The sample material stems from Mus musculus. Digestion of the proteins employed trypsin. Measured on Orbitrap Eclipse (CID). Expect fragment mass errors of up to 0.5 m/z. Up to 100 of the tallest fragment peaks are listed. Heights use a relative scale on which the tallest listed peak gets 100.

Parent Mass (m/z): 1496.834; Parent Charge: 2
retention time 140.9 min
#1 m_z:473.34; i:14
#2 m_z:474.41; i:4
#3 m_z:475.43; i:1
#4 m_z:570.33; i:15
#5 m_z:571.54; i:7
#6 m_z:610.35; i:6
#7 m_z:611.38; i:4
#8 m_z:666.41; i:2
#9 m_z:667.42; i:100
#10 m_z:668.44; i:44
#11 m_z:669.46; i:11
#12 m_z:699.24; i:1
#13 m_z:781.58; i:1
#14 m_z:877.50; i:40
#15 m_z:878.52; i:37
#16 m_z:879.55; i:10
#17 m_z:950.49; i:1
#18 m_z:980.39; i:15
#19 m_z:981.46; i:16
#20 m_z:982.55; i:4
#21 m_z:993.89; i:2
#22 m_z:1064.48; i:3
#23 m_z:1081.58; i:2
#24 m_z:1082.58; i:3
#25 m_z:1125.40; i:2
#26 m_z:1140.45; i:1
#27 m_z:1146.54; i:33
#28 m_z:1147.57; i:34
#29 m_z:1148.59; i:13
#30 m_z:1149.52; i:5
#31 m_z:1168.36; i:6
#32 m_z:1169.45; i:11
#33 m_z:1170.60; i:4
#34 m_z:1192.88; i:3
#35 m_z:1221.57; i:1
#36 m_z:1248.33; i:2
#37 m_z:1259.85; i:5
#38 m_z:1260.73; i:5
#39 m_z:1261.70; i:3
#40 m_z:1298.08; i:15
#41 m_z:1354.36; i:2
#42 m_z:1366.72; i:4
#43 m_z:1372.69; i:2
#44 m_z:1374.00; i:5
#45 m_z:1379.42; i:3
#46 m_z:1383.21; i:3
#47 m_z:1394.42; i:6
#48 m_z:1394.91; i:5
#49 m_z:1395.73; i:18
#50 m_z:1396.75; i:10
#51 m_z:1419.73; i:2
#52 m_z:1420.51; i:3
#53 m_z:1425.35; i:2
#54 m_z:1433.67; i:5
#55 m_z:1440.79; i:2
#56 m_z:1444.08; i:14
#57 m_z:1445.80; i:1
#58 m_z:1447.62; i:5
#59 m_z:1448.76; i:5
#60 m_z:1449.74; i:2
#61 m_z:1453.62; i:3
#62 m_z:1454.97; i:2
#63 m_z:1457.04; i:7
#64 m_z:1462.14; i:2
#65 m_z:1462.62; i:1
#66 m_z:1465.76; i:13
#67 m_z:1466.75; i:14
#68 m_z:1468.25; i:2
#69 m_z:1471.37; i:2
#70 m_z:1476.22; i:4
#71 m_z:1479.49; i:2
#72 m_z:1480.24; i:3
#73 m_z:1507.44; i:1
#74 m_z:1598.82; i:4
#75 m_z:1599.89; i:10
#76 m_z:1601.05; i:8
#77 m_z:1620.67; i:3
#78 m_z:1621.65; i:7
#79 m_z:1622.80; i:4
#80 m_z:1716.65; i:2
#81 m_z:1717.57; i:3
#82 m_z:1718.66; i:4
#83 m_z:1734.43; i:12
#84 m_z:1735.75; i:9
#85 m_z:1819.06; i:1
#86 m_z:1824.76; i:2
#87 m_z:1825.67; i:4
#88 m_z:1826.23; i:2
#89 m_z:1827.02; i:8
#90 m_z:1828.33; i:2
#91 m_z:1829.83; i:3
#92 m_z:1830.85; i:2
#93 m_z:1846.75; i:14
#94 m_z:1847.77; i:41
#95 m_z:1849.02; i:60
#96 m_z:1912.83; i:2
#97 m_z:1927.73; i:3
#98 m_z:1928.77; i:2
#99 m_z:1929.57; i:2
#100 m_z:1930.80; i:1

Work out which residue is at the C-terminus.
The residue is lysine (K).

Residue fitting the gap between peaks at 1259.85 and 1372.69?
The two peaks differ by 112.84; this matches leucine or isoleucine (L/I), residue mass 113.08.

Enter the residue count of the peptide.
Length: 25 residues.

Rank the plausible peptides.
[+229.1629]-GIPLPTGDTSPEPELLPGDPLPPPK[+229.1629]
Est. probability: 99%

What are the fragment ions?
473.34: y2; 474.41: y2 M+1; 570.33: y3; 610.35: b4; 667.42: y4; 668.44: y4 M+1; 877.50: y6; 980.39: b8; 1146.54: y9; 1259.85: y10; 1366.72: a12; 1372.69: y11; 1598.82: y13; 1620.67: b14; 1846.75: b16

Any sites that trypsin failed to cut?
None.